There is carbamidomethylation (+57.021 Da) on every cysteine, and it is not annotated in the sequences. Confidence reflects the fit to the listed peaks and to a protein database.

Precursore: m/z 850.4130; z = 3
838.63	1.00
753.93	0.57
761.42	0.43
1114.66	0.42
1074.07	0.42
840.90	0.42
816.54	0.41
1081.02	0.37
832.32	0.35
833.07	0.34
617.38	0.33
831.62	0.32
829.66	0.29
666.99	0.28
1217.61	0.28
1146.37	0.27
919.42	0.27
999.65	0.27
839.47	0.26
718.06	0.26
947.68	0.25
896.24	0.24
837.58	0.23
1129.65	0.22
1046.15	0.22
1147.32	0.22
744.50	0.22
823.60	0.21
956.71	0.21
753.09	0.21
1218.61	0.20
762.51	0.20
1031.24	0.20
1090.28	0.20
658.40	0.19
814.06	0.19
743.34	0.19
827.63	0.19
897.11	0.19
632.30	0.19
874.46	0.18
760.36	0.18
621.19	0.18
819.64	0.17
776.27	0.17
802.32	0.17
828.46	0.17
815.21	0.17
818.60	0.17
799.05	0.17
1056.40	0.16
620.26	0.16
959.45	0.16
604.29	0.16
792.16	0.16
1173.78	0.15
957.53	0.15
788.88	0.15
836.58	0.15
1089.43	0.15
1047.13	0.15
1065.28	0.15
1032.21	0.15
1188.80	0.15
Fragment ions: 632.30 (y5); 761.42 (y6 +E); 874.46 (y7 +L); 1089.43 (y9 +NT); 1217.61 (y11 +AG); 1090.28 (y20++); 919.42 (b9); 617.38 (b12++ +SNL); 666.99 (b13++ +V); 838.63 (b17++); 959.45 (b19++ +LE); 1074.07 (b21++ +QT); 1114.66 (b22-H2O++); 762.51 (y6 M+1); 1218.61 (y11 M+1)
Top hit: NANAYDQAASNLVAGNTLEQTVER (90%)
Modifications: none | Molecular formula: C105H169N33O41 | Monoisotopic mass: 2548.2154 Da | Intensity explained: 30% | Bond coverage: 9 of 23 | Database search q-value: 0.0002 | Protein: Ubiquitin receptor RAD23 (KP509_18G040300, A0A8T2SNW9) | Residues: 143-166 | Taxon: Ceratopteris richardii | Observed mass: 2548.217 Da | Order taken from the database: N1-A4, Y5-A9, S10-L12, A14-G15, N16-T17, Q20-T21, V22-R24

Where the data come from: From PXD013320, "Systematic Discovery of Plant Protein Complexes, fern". Sampled organism(s): Ceratopteris richardii. Conditions of this sample: run type: fraction series; material: frond extract; extract: native extract, size exclusion chromatography. Enzymatic digestion was performed using trypsin. Run on Orbitrap Fusion. Fragment masses are of low resolution, good to about 0.5 m/z.